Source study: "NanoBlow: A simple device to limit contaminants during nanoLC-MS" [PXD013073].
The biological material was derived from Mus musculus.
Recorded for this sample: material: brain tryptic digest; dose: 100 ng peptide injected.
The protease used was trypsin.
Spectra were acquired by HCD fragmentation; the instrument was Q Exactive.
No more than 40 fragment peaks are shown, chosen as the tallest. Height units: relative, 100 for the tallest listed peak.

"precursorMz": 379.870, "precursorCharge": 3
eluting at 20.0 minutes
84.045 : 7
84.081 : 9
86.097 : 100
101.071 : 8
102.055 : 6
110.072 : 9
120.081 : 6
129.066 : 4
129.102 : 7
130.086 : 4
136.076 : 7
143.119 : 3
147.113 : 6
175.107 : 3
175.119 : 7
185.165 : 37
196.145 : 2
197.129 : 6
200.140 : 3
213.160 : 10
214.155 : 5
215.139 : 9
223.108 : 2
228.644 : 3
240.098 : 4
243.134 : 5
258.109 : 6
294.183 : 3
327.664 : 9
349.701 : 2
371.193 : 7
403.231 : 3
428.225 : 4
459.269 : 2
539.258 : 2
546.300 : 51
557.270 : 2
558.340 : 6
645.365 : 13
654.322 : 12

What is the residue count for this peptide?
Length: 10 residues.

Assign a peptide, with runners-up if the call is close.
LEQIPEGSHK
How sure: near certain
Close rivals: nothing close

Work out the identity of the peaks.
y1 at 147.113, y4 at 428.225, y5 at 557.270, y6 at 654.322, y6^2 at 327.664, b2 at 243.134, b3 at 371.193, y1-H2O at 129.102, y1-NH3 at 130.086, y5-H2O at 539.258, a2 at 215.139, EQ-H2O internal at 240.098, EQ internal at 258.109, imm(E-H2O) at 84.045, imm(K-NH3) at 84.081, imm(L/I) at 86.097, imm(Q) at 101.071, imm(E) at 102.055, imm(H) at 110.072

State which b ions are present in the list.
b2 and b3.

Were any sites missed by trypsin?
Zero missed sites.